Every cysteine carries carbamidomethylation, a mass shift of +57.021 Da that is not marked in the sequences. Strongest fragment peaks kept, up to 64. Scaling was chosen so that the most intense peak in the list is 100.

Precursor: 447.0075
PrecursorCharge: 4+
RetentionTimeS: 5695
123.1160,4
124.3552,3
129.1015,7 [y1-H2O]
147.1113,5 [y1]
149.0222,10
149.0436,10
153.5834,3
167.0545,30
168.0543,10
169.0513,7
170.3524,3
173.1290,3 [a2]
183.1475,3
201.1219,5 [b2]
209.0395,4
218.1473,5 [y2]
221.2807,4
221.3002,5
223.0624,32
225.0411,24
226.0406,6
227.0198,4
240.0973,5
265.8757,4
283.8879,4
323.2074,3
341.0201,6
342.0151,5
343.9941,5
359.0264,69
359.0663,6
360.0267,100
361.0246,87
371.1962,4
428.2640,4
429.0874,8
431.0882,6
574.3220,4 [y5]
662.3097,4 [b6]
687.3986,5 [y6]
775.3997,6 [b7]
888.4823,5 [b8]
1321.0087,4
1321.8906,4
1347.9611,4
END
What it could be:
#1 ISSMKDLLPILEQVAK, 90%
Mods: none | Molecular formula: C80H141N19O24S | Calculated monoisotopic mass: 1784.0118 Da | Error: -6.1 ppm | Bonds covered: 8 of 15 | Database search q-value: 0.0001 | Organism: Nitrospira moscoviensis

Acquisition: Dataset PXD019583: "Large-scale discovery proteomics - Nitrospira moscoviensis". The sample derives from Nitrospira moscoviensis. Digest: trypsin. Instrument: Q Exactive.